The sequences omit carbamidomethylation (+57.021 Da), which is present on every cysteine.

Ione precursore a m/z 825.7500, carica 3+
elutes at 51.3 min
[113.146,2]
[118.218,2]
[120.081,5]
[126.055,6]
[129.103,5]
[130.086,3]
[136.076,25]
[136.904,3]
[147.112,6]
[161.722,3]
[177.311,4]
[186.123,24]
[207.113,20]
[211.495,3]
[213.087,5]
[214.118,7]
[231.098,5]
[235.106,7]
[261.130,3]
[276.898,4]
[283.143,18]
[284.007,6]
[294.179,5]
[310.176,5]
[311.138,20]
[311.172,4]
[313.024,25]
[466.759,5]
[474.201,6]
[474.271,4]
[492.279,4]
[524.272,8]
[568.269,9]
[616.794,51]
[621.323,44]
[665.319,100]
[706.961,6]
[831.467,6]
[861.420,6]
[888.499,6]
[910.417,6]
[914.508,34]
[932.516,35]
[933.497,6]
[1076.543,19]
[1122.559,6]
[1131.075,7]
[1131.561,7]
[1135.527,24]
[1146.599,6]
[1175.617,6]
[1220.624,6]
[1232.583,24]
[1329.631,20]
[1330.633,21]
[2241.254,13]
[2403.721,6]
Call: NVPPPSIEPLTPPPQYDEVQEK as its M+1 isotope
ID confidence: 0.75
Close rivals: N[Deamidated]VPPPSIEPLTPPPQYDEVQEK (prob. 0.15)
Deamidation and a 13C precursor both add about 1 Da.
Protein: Transmembrane protein 51 (TMEM51, Q9NW97) | Protein positions: 224-245 | Species: Homo sapiens | Observed mass: 2474.228 Da (M+1 peak)
What each peak is under the best match:
ion	m/z
y1-H2O	129.103
y1-NH3	130.086
immonium Y	136.076
y1	147.112
a2	186.123
b2	214.118
VPP internal	294.179
b3	311.172
PPPSI internal	492.279
PPSIE internal	524.272
y9++	568.269
y10++	616.794
PPPSIE internal	621.323
y11++	665.319
y7	910.417
y20-NH3++	1122.559
y20++	1131.075
y9	1135.527
y10	1232.583
y11	1329.631
y11 iso1	1330.633

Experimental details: Source species: Homo sapiens. The protease here was trypsin. Frag. method: HCD.